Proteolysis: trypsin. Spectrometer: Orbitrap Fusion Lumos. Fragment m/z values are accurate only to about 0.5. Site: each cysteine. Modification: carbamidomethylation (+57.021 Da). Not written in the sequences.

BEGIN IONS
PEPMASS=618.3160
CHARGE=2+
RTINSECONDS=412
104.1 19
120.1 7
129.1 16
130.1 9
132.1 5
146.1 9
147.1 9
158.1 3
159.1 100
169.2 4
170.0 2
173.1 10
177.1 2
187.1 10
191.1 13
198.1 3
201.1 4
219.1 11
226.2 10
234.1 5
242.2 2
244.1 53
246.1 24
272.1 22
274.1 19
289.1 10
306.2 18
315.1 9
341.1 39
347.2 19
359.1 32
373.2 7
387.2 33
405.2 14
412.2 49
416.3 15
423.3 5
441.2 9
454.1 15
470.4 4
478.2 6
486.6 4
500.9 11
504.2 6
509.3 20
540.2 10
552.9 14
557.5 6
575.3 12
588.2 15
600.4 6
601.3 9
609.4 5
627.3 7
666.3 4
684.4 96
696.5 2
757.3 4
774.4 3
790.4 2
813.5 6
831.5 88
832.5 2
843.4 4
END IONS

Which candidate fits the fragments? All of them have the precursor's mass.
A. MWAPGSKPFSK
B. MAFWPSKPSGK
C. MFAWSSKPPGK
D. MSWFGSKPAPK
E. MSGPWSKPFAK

MSWFGSKPAPK, candidate D. Matched ions (b and y): 6 for A, 2 for B, 2 for C, 15 for D and 6 for E.

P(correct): 0.99
Labelled peaks:
159.1: imm. W
684.4: y7
831.5: y8
244.1: y2
412.2: y4
387.2: b3-H2O
509.3: y9^2
129.1: y1-H2O
416.3: y8^2
552.9: y10^2
405.2: b3
191.1: a2
219.1: b2
540.2: y5
226.2: y2-H2O
315.1: y3
147.1: y1
120.1: imm. F
627.3: y6
813.5: y8-H2O
666.3: y7-H2O
201.1: b2-H2O
832.5: y8 isotope